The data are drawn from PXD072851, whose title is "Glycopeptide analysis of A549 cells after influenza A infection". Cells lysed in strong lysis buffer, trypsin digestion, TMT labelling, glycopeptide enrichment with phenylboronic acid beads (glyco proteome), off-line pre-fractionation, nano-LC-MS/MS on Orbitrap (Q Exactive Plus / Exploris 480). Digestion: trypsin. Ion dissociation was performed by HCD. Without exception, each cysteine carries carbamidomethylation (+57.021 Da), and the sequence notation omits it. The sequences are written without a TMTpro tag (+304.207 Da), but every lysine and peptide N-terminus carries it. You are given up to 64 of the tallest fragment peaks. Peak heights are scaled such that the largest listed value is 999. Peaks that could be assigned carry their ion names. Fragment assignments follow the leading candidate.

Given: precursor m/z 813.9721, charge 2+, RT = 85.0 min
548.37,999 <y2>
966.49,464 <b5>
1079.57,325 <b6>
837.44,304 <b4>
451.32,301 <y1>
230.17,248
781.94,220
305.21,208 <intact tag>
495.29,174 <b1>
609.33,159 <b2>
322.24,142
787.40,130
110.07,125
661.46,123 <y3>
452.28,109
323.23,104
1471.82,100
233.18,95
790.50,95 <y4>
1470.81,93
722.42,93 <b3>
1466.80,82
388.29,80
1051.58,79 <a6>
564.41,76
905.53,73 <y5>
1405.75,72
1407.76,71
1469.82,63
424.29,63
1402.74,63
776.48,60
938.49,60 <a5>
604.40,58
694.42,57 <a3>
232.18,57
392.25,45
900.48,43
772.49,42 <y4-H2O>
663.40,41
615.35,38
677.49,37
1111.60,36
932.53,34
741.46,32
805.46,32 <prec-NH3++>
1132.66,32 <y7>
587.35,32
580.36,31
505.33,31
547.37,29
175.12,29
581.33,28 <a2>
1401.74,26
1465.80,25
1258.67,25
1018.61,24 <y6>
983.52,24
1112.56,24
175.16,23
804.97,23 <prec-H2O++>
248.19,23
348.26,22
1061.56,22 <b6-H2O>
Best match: W(kyn)NLDELPK
Confidence: 0.90
Molecular formula: C62[13C]14H121N13[15N]4O21
Precursor error: +1.4 ppm
Cleavages seen: 7 of 7
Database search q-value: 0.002
Species: Homo sapiens
Precursor neutral mass: 1625.930 Da
Order not shown by the fragments: none